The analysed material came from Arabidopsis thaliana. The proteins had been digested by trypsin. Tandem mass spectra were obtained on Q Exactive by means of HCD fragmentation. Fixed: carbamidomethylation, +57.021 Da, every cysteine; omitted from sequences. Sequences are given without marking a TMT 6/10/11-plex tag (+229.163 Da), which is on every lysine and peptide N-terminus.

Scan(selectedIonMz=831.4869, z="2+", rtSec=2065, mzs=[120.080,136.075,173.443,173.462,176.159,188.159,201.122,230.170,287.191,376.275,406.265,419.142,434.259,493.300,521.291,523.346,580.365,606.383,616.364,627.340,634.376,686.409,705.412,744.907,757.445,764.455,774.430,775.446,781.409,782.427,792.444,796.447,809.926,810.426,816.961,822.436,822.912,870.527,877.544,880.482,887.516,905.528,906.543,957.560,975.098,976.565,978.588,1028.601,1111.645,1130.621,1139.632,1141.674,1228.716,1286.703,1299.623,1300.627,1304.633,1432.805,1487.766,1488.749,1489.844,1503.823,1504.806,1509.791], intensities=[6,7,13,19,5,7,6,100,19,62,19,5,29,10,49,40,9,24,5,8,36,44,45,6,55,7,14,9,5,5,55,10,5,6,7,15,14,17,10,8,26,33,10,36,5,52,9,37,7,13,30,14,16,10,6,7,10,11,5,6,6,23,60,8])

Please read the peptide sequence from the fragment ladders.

The precursor is at m/z 831.4869, its charge is 2+, and its neutral mass is 1660.959 Da.

y series, C-terminal end first, starting from the mass of water plus a proton (19.018):
y1 376.275: +357.257 = K(+229.16)
y2 523.346: +147.071 = F
y3 686.409: +163.063 = Y
y4 757.445: +71.036 = A
y5 870.527: +113.082 = L/I
y6 957.560: +87.033 = S
y7 1028.601: +71.041 = A
y8 1141.674: +113.073 = L/I
y9 1228.716: +87.042 = S
Between the last y ion and the whole peptide (MH+): 433.25 = perhaps F + G, after taking off the terminal +229.16 (order unknown)

b series from the N-terminal end, starting value H+ (1.007):
b1 287.191: +286.184 = G with the terminal +229.16
b2 434.259: +147.068 = F
b3 521.291: +87.032 = S
b4 634.376: +113.085 = L/I
b5 705.412: +71.036 = A
b6 792.444: +87.032 = S
b7 905.528: +113.084 = L/I
b8 976.565: +71.037 = A
b9 1139.632: +163.067 = Y
b10 1286.703: +147.071 = F
From the end of the b ladder to the whole peptide (MH+, less water): 357.25 = K(+229.16)

Calculated mass 1660.959 Da; matched peptide GFSIASIAYFK. Caveat: nothing in these steps tells L from I.

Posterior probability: 0.99
Peak assignments: 120.080 is immonium F, 136.075 is immonium Y, 201.122 is internal-SI, 230.170 is cleaved tag, 287.191 is b(1), 376.275 is y(1), 406.265 is a(2), 434.259 is b(2), 493.300 is a(3), 521.291 is b(3), 523.346 is y(2), 606.383 is a(4), 616.364 is b(4)-H2O, 634.376 is b(4), 686.409 is y(3), 705.412 is b(5), 757.445 is y(4), 774.430 is b(6)-H2O, 792.444 is b(6), 870.527 is y(5), 887.516 is b(7)-H2O, 905.528 is b(7), 957.560 is y(6), 976.565 is b(8), 1028.601 is y(7), 1139.632 is b(9), 1141.674 is y(8), 1228.716 is y(9), 1286.703 is b(10)